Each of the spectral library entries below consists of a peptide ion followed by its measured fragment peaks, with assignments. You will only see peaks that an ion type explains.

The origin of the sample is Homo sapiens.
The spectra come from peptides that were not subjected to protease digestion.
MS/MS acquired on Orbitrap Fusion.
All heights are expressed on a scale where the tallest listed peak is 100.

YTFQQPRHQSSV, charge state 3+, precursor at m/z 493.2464
1477.720 | 100.00 "precursor"
1213.608 | 38.23 "y10"
136.075 | 22.99 "imm(Y)"
1314.655 | 21.44 "y11"
810.421 | 10.14 "y7"
120.080 | 4.61 "imm(F)"
237.123 | 4.33 "a2"
1049.518 | 3.96 "y9-17"
265.118 | 3.75 "b2"
938.479 | 3.42 "y8"
101.071 | 2.24 "imm(Q)"
487.574 | 1.95 "precursor-17^3"
1066.542 | 1.88 "y9"
921.456 | 1.86 "b7"
Posterior probability: 99%

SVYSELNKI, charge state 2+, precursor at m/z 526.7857
866.459 | 100.00 "y7"
1052.562 | 74.76 "precursor"
159.113 | 53.12 "a2"
136.076 | 25.44 "imm(Y)"
703.398 | 22.90 "y6"
921.466 | 22.17 "b8"
187.108 | 20.70 "b2"
86.096 | 12.55 "imm(L/I)"
616.367 | 6.45 "y5"
849.436 | 5.70 "y7-17"
374.240 | 5.52 "y3"
260.197 | 5.22 "y2"
132.102 | 5.05 "y1"
487.324 | 4.65 "y4"
362.135 | 4.57 "YSE-18 internal"
350.171 | 4.34 "b3"
243.145 | 4.29 "NK internal"
904.444 | 3.96 "b8-17"
84.081 | 3.16 "imm(K-17)"
217.082 | 3.12 "SE internal"
793.371 | 2.99 "b7"
114.091 | 2.96 "y1-18"
233.092 | 2.93 "YS-18 internal"
87.055 | 2.62 "imm(N)"
848.449 | 2.54 "y7-18"
251.103 | 2.41 "YS internal"
380.146 | 2.25 "YSE internal"
223.108 | 2.14 "YS-28 internal"
Posterior probability: 99%

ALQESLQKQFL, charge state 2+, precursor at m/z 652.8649
1304.719 | 100.00 "precursor"
1173.628 | 26.00 "b10"
1026.558 | 24.11 "b9"
120.080 | 6.73 "imm(F)"
279.170 | 6.06 "y2"
157.133 | 5.17 "a2"
1145.632 | 4.76 "a10"
101.071 | 4.21 "imm(Q)"
992.540 | 3.37 "y8"
535.325 | 3.30 "y4"
185.128 | 3.03 "b2"
863.499 | 2.64 "y7"
1102.591 | 2.49 "y9-18"
770.407 | 2.30 "b7"
560.804 | 2.20 "y9^2"
663.383 | 2.08 "y5"
898.502 | 2.01 "b8"
313.187 | 1.79 "b3"
624.337 | 1.76 "b6-18"
1008.546 | 1.63 "b9-18"
242.150 | 1.52 "LQ internal"
258.109 | 1.47 "QE internal"
132.102 | 1.44 "y1"
1120.603 | 1.23 "y9"
642.345 | 1.18 "b6"
511.251 | 1.13 "b5-18"
257.161 | 1.12 "QK internal"
Posterior probability: 99%

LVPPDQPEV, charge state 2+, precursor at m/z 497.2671
781.371 | 100.00 "y7"
664.293 | 68.02 "PPDQPE internal"
438.199 | 47.29 "PPDQ internal"
118.086 | 28.49 "y1"
185.165 | 27.64 "a2"
213.160 | 23.47 "b2"
650.350 | 21.44 "b6"
86.096 | 20.30 "imm(L/I)"
876.439 | 20.18 "b8"
344.181 | 17.26 "y3"
310.140 | 12.32 "PPD internal"
763.361 | 12.19 "y7-18"
227.103 | 8.31 "PE internal"
341.145 | 7.38 "PDQ internal"
84.044 | 6.23 "imm(E-18)"
535.251 | 5.81 "PPDQP internal"
229.118 | 5.29 "y2-18"
101.071 | 5.04 "imm(Q)"
684.319 | 3.92 "y6"
199.108 | 3.84 "PE-28 internal"
213.087 | 2.78 "PD internal"
Posterior probability: 99%